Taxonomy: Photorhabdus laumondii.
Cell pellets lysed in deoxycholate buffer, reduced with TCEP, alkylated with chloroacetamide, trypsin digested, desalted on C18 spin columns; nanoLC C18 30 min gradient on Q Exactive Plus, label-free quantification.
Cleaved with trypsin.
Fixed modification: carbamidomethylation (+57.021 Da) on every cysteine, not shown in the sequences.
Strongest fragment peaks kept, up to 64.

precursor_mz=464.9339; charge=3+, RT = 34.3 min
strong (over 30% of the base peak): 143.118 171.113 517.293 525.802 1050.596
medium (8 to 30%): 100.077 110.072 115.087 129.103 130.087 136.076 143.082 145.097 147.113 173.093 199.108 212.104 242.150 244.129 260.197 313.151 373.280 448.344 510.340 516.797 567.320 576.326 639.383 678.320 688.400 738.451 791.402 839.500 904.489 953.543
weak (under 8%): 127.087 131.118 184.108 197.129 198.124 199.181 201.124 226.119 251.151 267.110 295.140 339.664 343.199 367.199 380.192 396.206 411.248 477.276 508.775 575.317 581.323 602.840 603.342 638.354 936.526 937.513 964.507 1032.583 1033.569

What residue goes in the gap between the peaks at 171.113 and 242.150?
It works out to 71.037, which fits alanine (A) (residue mass 71.037).

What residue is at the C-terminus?
Lysine, K.

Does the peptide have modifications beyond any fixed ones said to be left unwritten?
No modification to report.

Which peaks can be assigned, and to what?
imm. H	110.072
internal AA-CO	115.087
y1-H2O	129.103
y1-NH3	130.087
internal AA	143.082
a2	143.118
internal AT-CO	145.097
y1	147.113
b2	171.113
internal AT	173.093
internal PN-CO	184.108
internal TP	199.108
internal TV	201.124
internal PN	212.104
internal AAT-H2O	226.119
b3	242.150
internal AAT	244.129
internal HL	251.151
y2	260.197
internal EH	267.110
internal TPN-H2O	295.140
internal TPN	313.151
b4	343.199
y3	373.280
internal EHL	380.192
y7-H2O++	411.248
y8++	477.276
y4	510.340
y9-H2O++	516.797
y9-NH3++	517.293
y9++	525.802
y10++	576.326
y11-H2O++	602.840
y11-H2O++ isotope	603.342
y12-H2O++	638.354
y5	639.383
internal PNTVEH	678.320
y6	738.451
y7	839.500
y8	953.543
y9-H2O	1032.583
y9-NH3	1033.569
y9	1050.596

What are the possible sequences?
{"VAATPNTVEHLLK": "99%"}

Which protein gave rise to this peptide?
NAD(P) transhydrogenase subunit alpha (pntA, A0A6L9JKW3), residues 16 to 28.